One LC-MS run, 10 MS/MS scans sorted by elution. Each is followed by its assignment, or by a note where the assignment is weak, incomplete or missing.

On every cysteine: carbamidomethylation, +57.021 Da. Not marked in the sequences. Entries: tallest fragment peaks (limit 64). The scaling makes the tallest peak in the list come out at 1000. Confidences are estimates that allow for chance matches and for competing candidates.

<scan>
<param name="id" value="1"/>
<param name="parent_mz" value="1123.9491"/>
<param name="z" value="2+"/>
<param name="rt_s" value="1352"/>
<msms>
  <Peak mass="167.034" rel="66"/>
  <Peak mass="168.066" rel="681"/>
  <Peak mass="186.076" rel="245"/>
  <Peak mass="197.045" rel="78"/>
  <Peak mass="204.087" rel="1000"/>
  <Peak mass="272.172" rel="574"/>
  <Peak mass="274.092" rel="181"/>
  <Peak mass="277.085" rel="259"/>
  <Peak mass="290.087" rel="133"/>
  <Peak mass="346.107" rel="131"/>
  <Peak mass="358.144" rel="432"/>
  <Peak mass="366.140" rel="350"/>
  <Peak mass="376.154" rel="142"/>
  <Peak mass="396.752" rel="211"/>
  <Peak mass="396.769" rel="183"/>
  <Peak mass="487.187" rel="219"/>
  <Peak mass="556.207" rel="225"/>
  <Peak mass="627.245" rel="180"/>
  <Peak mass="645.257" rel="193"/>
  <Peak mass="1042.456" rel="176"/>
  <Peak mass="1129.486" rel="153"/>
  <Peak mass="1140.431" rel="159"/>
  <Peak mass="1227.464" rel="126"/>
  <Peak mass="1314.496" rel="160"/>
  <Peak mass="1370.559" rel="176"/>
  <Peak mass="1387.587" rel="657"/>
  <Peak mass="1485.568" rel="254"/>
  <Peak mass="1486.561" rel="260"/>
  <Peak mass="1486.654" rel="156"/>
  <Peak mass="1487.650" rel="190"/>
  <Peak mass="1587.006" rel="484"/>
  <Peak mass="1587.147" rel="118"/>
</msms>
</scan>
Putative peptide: EVM(ox)ESAVGNSSGSGQNEES(ph)PR, 0.90
Assigned peaks: 272.172 [y2] | 1140.431 [y10] | 1227.464 [y11] | 1314.496 [y12] | 1485.568 [y14] | 376.154 [b3] | 1042.456 [y10-H3PO4] | 1129.486 [y11-H3PO4] | 1387.587 [y14-H3PO4] | 1486.654 [y15-H3PO4] | 358.144 [b3-H2O] | 487.187 [b4-H2O] | 645.257 [b6-H2O] | 1486.561 [y14 isotope] | 1487.650 [y15-H3PO4 isotope]

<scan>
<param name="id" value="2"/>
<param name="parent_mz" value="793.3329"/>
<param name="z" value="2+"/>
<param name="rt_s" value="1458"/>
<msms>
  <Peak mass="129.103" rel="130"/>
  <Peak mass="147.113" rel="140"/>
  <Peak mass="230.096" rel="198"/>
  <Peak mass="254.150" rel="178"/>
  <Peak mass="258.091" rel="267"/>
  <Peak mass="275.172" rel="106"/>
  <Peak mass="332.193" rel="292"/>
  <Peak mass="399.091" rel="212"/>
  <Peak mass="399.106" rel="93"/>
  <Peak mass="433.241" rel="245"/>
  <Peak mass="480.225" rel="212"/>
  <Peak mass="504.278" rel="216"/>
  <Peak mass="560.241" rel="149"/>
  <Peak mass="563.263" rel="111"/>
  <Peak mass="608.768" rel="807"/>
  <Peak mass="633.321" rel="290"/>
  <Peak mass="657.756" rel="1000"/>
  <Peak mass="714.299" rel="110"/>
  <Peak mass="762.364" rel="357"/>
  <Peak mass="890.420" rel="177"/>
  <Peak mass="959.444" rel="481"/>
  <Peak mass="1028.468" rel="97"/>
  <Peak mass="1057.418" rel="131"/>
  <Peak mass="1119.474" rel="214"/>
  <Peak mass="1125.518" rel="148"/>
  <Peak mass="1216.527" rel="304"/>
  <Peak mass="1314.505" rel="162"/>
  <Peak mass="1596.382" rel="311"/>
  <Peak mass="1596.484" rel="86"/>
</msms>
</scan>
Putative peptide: ASLPCS(ph)QEEATGGAK, 0.99
Assigned peaks: 147.113 [y1] | 275.172 [y3] | 332.193 [y4] | 433.241 [y5] | 504.278 [y6] | 633.321 [y7] | 762.364 [y8] | 890.420 [y9] | 1057.418 [y10] | 1314.505 [y12] | 657.756 [y12^2+] | 714.299 [y13^2+] | 129.103 [y1-H2O] | 959.444 [y10-H3PO4] | 480.225 [y10-H3PO4^2+] | 1119.474 [y11-H3PO4] | 560.241 [y11-H3PO4^2+] | 1216.527 [y12-H3PO4] | 608.768 [y12-H3PO4^2+] | 254.150 [b3-H2O] | 230.096 [PC-CO internal] | 258.091 [PC internal]

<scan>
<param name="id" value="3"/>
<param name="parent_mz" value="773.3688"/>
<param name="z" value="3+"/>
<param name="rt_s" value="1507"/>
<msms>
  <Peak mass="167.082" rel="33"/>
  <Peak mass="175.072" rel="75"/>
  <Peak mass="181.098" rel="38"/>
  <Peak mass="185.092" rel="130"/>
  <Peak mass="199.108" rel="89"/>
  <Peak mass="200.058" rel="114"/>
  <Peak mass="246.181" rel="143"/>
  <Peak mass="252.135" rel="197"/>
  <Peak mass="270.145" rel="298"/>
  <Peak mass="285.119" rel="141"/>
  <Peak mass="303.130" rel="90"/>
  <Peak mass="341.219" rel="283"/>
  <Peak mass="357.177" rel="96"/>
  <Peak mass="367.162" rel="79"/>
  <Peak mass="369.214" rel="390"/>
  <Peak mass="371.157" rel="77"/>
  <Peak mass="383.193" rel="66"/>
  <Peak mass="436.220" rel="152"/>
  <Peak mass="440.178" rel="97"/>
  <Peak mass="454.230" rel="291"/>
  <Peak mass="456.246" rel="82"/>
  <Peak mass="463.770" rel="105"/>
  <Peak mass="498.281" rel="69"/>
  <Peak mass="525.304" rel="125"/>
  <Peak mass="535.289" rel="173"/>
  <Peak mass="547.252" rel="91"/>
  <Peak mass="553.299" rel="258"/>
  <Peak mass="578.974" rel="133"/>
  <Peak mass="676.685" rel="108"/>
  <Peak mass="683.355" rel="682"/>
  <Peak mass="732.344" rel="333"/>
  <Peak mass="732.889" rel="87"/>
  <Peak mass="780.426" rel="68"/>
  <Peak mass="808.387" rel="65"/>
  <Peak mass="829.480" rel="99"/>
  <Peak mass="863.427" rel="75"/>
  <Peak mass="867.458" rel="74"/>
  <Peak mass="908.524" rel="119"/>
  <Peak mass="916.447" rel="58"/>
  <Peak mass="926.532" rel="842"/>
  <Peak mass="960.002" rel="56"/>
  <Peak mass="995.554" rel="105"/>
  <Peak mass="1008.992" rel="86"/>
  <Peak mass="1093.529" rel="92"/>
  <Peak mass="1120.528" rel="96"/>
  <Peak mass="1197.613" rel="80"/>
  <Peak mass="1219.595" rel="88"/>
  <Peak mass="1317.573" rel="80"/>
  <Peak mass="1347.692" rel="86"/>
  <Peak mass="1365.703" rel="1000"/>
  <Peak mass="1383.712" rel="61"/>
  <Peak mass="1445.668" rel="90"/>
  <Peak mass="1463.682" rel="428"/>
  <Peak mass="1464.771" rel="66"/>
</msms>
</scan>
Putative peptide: SSQPSPTAVPASDS(ph)PPTKQEVK, 0.90
Assigned peaks: 246.181 [y2] | 829.480 [y7] | 926.532 [y8] | 463.770 [y8^2+] | 1093.529 [y9] | 1463.682 [y13] | 732.344 [y13^2+] | 916.447 [y17^2+] | 175.072 [b2] | 303.130 [b3] | 908.524 [y8-H2O] | 995.554 [y9-H3PO4] | 498.281 [y9-H3PO4^2+] | 1197.613 [y11-H3PO4] | 1365.703 [y13-H3PO4] | 1445.668 [y13-H2O] | 683.355 [y13-H3PO4^2+] | 1464.771 [y14-H3PO4] | 732.889 [y14-H3PO4^2+] | 808.387 [y15-H2O^2+] | 867.458 [y17-H3PO4^2+] | 285.119 [b3-H2O] | 167.082 [PS-H2O internal] | 181.098 [PT-H2O internal] | 185.092 [PS internal] | 199.108 [PT internal] | 252.135 [PTA-H2O internal] | 270.145 [PTA internal] | 357.177 [QEV internal] | 369.214 [PTAV internal] | 371.157 [PASD internal] | 383.193 [PSPT internal] | 454.230 [PSPTA internal] | 553.299 [PSPTAV internal]

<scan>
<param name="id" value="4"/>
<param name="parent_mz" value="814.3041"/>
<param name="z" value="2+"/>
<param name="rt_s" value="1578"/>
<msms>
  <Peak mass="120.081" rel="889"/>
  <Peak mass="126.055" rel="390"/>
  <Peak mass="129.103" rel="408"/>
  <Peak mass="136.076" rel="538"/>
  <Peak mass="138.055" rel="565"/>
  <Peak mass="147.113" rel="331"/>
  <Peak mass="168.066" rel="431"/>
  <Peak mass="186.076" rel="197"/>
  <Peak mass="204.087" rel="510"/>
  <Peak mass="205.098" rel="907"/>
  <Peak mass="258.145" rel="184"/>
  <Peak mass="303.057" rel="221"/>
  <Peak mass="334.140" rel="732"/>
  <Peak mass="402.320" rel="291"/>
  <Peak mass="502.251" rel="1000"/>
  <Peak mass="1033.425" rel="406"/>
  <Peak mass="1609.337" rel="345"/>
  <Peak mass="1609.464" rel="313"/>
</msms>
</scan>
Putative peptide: FGEYNSNM(ox)S(ph)PEEK, 0.75; FGEYNS(ph)NM(ox)SPEEK, 0.15
Too few site-determining ions to place the modification firmly.
Assigned peaks for the first candidate: 147.113 [y1] | 502.251 [y4] | 205.098 [b2] | 334.140 [b3] | 129.103 [y1-H2O] | 258.145 [y2-H2O] | 1033.425 [y9-H3PO4] | 120.081 [imm. F] | 136.076 [imm. Y]

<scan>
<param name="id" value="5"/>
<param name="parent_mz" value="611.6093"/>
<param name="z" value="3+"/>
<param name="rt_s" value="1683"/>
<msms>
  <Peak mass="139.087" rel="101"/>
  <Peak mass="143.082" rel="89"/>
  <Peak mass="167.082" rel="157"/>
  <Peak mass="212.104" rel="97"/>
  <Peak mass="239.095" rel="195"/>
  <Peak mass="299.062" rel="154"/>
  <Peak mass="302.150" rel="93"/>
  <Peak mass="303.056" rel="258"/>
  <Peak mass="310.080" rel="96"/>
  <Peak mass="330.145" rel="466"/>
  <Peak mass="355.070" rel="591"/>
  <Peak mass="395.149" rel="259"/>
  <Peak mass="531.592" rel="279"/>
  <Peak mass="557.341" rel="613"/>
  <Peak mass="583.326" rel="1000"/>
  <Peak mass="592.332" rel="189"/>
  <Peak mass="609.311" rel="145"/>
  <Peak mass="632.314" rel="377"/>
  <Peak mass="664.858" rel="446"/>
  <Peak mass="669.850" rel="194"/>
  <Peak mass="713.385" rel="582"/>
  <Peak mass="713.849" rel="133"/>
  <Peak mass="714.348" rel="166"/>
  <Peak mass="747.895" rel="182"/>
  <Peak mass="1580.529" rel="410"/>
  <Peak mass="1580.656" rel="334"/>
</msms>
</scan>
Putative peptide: AAS(ph)PYSQRPAS(ph)PTAIR, 0.85; something unlisted, 0.15
Assigned peaks: 557.341 [y5] | 632.314 [y11^2+] | 713.849 [y12^2+] | 143.082 [b2] | 310.080 [b3] | 583.326 [y11-H3PO4^2+] | 664.858 [y12-H3PO4^2+] | 713.385 [y13-H3PO4^2+] | 212.104 [b3-H3PO4] | 714.348 [y12^2+ isotope]

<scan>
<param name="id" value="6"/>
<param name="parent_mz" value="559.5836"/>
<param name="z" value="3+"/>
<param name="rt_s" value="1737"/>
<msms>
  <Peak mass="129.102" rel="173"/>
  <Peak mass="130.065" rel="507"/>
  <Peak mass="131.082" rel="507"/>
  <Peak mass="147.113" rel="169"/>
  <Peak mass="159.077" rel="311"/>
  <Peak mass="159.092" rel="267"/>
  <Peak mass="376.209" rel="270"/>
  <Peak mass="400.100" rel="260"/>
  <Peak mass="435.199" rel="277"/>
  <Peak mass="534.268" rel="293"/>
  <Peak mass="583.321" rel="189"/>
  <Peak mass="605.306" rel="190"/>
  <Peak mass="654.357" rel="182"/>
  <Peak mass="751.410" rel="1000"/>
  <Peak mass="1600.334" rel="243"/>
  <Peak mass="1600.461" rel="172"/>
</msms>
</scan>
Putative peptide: SAES(ph)PSWTPAEHVAK, 0.65; SAESPS(ph)WTPAEHVAK, 0.15; SAESPSWT(ph)PAEHVAK, 0.05
Too few site-determining ions to place the modification firmly.
Assigned peaks for the first candidate: 147.113 [y1] | 583.321 [y5] | 654.357 [y6] | 751.410 [y7] | 376.209 [y7^2+] | 159.077 [b2] | 129.102 [y1-H2O] | 131.082 [a2] | 435.199 [PAEH internal] | 534.268 [PAEHV internal] | 605.306 [PAEHVA internal] | 159.092 [imm. W]

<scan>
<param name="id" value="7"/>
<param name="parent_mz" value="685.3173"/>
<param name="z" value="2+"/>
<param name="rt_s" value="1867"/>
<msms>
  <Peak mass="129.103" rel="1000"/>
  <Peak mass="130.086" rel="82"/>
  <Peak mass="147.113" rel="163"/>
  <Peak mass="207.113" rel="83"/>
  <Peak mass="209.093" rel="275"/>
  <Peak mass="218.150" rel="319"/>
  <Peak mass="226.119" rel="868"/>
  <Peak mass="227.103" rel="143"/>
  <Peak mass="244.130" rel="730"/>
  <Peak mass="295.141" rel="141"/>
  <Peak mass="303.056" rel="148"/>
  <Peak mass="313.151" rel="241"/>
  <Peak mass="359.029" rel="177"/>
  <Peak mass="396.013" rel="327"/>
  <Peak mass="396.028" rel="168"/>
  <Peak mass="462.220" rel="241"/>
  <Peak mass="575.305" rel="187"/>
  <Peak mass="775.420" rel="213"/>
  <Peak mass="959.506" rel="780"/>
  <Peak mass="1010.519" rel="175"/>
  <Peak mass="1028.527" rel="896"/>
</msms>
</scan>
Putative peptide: DKS(ph)PSSLLEDAK, 0.99
Assigned peaks: 147.113 [y1] | 218.150 [y2] | 462.220 [y4] | 575.305 [y5] | 775.420 [y7] | 959.506 [y9] | 244.130 [b2] | 129.103 [y1-H2O] | 130.086 [y1-NH3] | 1028.527 [y10-H3PO4] | 226.119 [b2-H2O] | 227.103 [b2-NH3] | 313.151 [b3-H3PO4]

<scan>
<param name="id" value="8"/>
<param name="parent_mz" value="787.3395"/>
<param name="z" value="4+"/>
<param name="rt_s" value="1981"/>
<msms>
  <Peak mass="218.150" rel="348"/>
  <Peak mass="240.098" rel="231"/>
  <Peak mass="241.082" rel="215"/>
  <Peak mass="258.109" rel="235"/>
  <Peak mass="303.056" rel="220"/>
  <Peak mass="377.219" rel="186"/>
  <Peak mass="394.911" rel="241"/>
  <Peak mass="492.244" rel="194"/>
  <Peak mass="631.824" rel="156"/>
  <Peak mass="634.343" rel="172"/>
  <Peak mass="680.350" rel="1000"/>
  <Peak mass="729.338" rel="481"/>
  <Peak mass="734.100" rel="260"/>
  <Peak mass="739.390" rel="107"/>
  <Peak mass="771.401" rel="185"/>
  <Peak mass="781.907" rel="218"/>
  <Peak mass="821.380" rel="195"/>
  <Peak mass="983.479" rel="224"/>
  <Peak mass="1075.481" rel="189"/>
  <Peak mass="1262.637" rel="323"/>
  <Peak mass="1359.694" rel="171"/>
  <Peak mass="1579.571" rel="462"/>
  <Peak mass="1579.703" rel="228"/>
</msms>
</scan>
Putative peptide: QEASTGQS(ph)PEDHASLAPPLS(ph)PDHSSLEAK, 0.55; QEAS(ph)TGQSPEDHASLAPPLS(ph)PDHSSLEAK, 0.15; QEASTGQSPEDHAS(ph)LAPPLS(ph)PDHSSLEAK, 0.10; QEAST(ph)GQSPEDHASLAPPLS(ph)PDHSSLEAK, 0.05
Too few site-determining ions to place the modification firmly.
Assigned peaks for the first candidate: 218.150 [y2] | 634.343 [y6] | 771.401 [y7] | 983.479 [y9] | 492.244 [y9^2+] | 729.338 [y13^2+] | 258.109 [b2] | 1262.637 [y12-H3PO4] | 631.824 [y12-H3PO4^2+] | 1359.694 [y13-H3PO4] | 680.350 [y13-H3PO4^2+] | 240.098 [b2-H2O] | 241.082 [b2-NH3]

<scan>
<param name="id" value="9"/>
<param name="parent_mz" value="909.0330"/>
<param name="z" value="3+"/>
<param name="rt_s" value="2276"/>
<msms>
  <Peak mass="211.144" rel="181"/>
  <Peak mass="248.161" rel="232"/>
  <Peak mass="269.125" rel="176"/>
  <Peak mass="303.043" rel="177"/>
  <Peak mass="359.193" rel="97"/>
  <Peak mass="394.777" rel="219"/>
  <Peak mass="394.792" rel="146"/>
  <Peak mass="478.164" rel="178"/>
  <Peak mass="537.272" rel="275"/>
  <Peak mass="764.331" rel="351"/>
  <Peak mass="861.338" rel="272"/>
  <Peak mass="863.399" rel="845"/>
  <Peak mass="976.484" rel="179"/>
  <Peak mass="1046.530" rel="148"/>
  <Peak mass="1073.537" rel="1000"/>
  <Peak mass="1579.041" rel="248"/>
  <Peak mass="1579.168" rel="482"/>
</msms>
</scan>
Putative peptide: (ac)-AAPEEHDS(ph)PTEAS(ph)QPIVEEEETK, 0.60; (ac)-AAPEEHDS(ph)PT(ph)EASQPIVEEEETK, 0.30
Too few site-determining ions to place the modification firmly.
Assigned peaks for the first candidate: 248.161 [y2] | 764.331 [y6] | 863.399 [y7] | 976.484 [y8] | 1073.537 [y9] | 537.272 [y9^2+] | 359.193 [y3-H2O] | 861.338 [b8-H3PO4] | 211.144 [PI internal]

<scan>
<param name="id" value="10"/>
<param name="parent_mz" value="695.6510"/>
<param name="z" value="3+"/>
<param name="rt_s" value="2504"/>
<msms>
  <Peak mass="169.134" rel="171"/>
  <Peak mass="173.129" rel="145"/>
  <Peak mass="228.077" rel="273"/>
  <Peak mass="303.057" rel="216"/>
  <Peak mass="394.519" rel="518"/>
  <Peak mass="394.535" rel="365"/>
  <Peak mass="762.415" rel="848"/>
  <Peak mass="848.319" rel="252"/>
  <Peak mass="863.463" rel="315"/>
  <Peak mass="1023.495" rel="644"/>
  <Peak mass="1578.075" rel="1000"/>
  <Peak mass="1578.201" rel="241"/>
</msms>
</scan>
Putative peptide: TVDSQGPT(ph)PVCTPTFLER, 0.25; TVDS(ph)QGPTPVCTPTFLER, 0.20; T(ph)VDSQGPTPVCTPTFLER, 0.15; something unlisted, 0.40
Too few site-determining ions to place the modification firmly.
Assigned peaks for the first candidate: 762.415 [y6] | 863.463 [y7] | 1023.495 [y8] | 848.319 [b8-H2O] | 173.129 [a2]

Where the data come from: Source organism: Homo sapiens. The study examines how the DNA double strand break inducer etoposide changes phosphorylation of the NF-kB subunit RelA and its binding partners over time in U2OS cells. HA-RelA was immunoprecipitated from cells treated with etoposide for 30, 60 or 120 min or with DMSO vehicle, with three biological replicates each. Phosphopeptides were then quantified label-free. Experimental condition: strain: U2OS; material: cells; genotype: stable HA-RelA expression; treatment: etoposide; dose: 50 µM; time: 30 min; medium: DMEM with 10% FBS; extract: anti-HA RelA immunoprecipitation, TiO2 phosphopeptide enrichment. Enzyme: trypsin. MS instrument: Q Exactive HF | fragmentation: HCD.